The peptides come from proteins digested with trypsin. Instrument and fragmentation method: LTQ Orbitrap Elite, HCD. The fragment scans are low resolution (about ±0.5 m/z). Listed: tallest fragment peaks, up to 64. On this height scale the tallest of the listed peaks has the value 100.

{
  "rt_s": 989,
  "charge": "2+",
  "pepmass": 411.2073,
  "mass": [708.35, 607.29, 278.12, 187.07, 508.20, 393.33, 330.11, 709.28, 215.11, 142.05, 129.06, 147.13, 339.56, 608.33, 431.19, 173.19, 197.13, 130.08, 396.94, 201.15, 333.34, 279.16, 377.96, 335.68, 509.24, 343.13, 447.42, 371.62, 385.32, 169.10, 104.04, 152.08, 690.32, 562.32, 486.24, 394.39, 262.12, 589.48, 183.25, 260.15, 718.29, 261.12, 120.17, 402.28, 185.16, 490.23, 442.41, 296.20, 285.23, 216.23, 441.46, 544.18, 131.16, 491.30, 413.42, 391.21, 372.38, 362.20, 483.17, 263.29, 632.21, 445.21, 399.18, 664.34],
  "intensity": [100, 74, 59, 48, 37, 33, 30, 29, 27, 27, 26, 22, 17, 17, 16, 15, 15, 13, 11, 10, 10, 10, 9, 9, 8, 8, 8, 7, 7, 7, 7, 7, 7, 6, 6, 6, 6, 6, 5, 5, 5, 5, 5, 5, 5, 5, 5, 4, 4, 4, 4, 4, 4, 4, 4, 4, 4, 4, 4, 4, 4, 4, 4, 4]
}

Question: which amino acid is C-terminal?
Lysine (K).

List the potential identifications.
ITVDDMK
Confidence in the match: almost certain, 99%

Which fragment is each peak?
Imm-M = 104.04, y1-H2O = 129.06, y1 = 147.13, a2 = 187.07, b2-H2O = 197.13, b2 = 215.11, y2-H2O = 260.15, y2 = 278.12, b3-H2O = 296.20, y3 = 393.33, y3 M+1 = 394.39, y4-H2O = 490.23, y4 = 508.20, y4 M+1 = 509.24, b5 = 544.18, y5 = 607.29, y5 M+1 = 608.33, y6-H2O = 690.32, y6 = 708.35, y6 M+1 = 709.28